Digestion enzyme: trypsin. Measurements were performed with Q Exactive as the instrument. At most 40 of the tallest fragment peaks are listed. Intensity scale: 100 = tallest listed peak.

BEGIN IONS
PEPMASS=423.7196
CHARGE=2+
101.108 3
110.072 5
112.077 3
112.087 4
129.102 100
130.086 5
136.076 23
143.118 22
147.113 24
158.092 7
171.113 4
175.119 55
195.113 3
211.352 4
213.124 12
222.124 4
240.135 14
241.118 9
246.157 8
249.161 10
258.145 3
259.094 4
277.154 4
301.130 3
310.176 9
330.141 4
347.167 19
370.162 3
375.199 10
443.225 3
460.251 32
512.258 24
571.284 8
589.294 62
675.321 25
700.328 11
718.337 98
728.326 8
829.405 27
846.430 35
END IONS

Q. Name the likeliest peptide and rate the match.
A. {"KEELGDR": "90%"}

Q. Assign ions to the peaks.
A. a1 at 101.11; imm(R-NH3) at 112.09; internal LG-CO at 143.12; y1-NH3 at 158.09; internal LG at 171.11; y1 at 175.12; b2-H2O at 240.14; b2-NH3 at 241.12; b2 at 258.15; internal EE at 259.09; y3-NH3 at 330.14; y3 at 347.17; b3-NH3 at 370.16; y4-NH3 at 443.23; y4 at 460.25; y5-H2O at 571.28; y5 at 589.29; y6-H2O at 700.33; y6 at 718.34; parent at 846.43

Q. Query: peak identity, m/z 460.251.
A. m/z 460.251 is identified as y4, representing the last 4 residues (LGDR), charge 1+.